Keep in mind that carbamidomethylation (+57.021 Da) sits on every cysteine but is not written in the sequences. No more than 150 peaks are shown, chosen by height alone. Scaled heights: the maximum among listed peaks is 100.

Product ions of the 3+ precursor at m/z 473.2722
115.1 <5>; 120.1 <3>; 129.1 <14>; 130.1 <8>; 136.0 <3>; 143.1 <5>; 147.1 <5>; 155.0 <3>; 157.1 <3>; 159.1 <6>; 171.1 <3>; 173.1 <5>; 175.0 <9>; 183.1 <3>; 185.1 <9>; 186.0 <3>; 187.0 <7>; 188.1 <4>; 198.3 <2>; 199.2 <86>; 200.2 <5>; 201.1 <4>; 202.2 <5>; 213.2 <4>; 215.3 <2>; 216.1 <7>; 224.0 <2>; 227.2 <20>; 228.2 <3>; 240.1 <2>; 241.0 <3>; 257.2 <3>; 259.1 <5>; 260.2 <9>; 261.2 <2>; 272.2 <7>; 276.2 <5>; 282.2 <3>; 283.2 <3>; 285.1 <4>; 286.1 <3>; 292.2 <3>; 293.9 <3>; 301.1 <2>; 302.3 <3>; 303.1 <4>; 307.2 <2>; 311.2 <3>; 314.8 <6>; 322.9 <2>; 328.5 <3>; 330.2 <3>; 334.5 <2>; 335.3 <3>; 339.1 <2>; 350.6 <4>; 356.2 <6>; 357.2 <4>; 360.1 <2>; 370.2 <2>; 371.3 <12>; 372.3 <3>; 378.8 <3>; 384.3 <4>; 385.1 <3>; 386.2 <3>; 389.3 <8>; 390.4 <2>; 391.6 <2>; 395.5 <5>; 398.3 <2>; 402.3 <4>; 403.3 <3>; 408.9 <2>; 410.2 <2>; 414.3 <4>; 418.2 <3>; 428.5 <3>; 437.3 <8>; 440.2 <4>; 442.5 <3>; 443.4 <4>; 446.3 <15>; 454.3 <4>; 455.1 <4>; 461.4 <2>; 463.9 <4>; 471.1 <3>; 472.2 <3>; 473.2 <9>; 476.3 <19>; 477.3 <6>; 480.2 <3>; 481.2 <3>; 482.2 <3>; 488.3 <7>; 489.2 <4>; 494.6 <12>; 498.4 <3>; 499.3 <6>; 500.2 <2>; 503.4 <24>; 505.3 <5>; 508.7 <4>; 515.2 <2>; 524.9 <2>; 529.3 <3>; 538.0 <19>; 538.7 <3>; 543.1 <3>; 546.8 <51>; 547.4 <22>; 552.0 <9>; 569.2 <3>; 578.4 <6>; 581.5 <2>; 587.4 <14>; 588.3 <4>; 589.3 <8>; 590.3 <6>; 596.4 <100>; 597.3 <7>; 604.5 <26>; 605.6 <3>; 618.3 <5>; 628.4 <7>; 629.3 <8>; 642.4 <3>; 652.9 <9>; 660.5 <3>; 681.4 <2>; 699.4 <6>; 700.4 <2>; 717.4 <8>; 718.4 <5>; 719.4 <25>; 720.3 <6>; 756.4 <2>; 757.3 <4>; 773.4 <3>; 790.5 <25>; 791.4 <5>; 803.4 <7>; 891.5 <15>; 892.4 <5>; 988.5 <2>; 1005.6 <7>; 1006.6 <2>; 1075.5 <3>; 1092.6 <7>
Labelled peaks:
175.0: y1
199.2: a2
227.2: b2
276.2: y2
371.3: y3-18
372.3: y3-18+i
389.3: y3
390.4: y3+i
446.3: y8^2
476.3: y4
477.3: y4+i
503.4: y9^2
538.0: y10-18^2
546.8: y10^2
587.4: y11-18^2 or y5-17
596.4: y11^2
604.5: y5
605.6: y5+i
628.4: b6
652.9: y12^2
699.4: b7
700.4: b7+i
719.4: y6
720.3: y6+i
790.5: y7
791.4: y7+i
891.5: y8
892.4: y8+i
1005.6: y9
1006.6: y9+i
1092.6: y10
Putative peptide: LIVSNTADKSLTR
Conf.: 0.99
Molecular formula: C60H108N18O21
Calculated monoisotopic mass: 1416.7936 Da
Precursor error: +0.8 ppm
Backbone bonds with an ion: 12 of 12
Measured neutral mass: 1416.795 Da

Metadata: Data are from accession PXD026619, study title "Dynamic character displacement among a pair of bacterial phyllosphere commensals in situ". Species listed for the study: Rhizobium sp. Leaf68 and Sphingomonas sp. Leaf257. Cleavage enzyme: trypsin. MS/MS on Orbitrap Fusion, fragmentation by HCD. The fragment scans are low resolution (about ±0.5 m/z).